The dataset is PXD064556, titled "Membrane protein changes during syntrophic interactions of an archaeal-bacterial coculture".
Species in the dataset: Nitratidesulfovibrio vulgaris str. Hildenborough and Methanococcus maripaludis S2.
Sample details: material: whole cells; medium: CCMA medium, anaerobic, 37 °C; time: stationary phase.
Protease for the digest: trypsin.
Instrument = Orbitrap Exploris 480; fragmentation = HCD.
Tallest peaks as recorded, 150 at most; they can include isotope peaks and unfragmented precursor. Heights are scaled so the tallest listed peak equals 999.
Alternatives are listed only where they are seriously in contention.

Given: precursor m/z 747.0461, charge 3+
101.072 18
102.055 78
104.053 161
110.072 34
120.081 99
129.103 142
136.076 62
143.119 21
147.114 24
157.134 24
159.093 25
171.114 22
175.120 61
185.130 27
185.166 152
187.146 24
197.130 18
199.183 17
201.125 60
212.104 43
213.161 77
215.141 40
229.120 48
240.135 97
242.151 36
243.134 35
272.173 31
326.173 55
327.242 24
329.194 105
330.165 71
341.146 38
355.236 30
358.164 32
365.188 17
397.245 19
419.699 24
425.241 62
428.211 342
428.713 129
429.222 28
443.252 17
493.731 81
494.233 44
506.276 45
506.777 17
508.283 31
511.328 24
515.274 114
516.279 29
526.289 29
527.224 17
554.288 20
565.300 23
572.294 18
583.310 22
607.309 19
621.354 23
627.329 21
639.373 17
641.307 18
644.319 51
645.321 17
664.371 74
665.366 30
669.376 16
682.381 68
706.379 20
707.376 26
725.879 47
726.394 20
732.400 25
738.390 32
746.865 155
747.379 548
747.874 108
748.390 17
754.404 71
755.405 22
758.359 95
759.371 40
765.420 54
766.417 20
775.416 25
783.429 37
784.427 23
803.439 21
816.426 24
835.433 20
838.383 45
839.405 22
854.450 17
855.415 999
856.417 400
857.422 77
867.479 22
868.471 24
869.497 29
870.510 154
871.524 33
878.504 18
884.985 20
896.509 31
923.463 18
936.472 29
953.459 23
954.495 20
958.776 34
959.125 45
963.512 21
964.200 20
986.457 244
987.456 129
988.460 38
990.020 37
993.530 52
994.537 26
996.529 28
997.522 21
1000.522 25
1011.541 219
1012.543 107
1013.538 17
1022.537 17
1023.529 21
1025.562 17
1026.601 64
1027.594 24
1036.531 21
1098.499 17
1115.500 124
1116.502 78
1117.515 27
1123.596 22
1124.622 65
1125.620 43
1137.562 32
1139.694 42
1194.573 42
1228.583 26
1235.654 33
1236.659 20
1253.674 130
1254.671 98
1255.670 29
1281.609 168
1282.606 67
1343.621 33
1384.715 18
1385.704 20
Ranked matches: {"EKPDLVTLDLEMPNEWGPR": 0.99}
Elemental formula: C99H155N25O32S
Calculated mass: 2238.0991 Da
Error: +7.8 ppm
Backbone bonds with an ion: 14 of 18
Protein: DNA-binding response regulator (DVU_0259, Q72FF5)
Species: Nitratidesulfovibrio vulgaris
Order not shown by the fragments: E1-L5
Assigned peaks: y1 175.120; y2 272.173; y3 329.194; y4 515.274; y5 644.319; y6 758.359; y7 855.415; y7++ 428.211; y8 986.457; y8++ 493.731; y9 1115.500; y10 1228.583; y11 1343.621; b5 583.310; b6 682.381; b7 783.429; b8 896.509; b9 1011.541; b9++ 506.276; b10 1124.622; b11 1253.674; b12 1384.715; y7-NH3 838.383; y7-NH3++ 419.699; b2-H2O 240.135; b5-H2O 565.300; b6-H2O 664.371; b7-H2O 765.420; b8-H2O 878.504; b9-H2O 993.530; b11-H2O 1235.654; a1 102.055; int. LV-CO 185.166; int. TL-CO 187.146; int. TL-H2O 197.130; int. VT 201.125; int. PN 212.104; int. LV 213.161; int. TL 215.141; int. DL 229.120; int. LE 243.134; int. PDL 326.173; int. TLD 330.165; int. PNE 341.146; int. DLE 358.164; int. PDLV 425.241; int. TLDL 443.252; int. PDLVT 526.289; int. PNEW 527.224; int. PDLVTL 639.373; M immonium 104.053; W immonium 159.093; y7++ M+1 428.713; y8++ M+1 494.233; b9++ M+1 506.777; y4 M+1 516.279; y5 M+1 645.321; b7-H2O M+1 766.417; b7 M+1 784.427; y7 M+1 856.417; y7 M+2 857.422; y8 M+1 987.456; y8 M+2 988.460; b9-H2O M+1 994.537; b9 M+1 1012.543; b9 M+2 1013.538; y9 M+1 1116.502; y9 M+2 1117.515; b10 M+1 1125.620; b11-H2O M+1 1236.659; b11 M+1 1254.671; b11 M+2 1255.670
Looks chimeric with: LAGLLGVPVVETVAR, 2+, precursor 747.46. Ions: b2 185.130; b3 242.151; b4 355.236; y8 870.510; y10 1026.601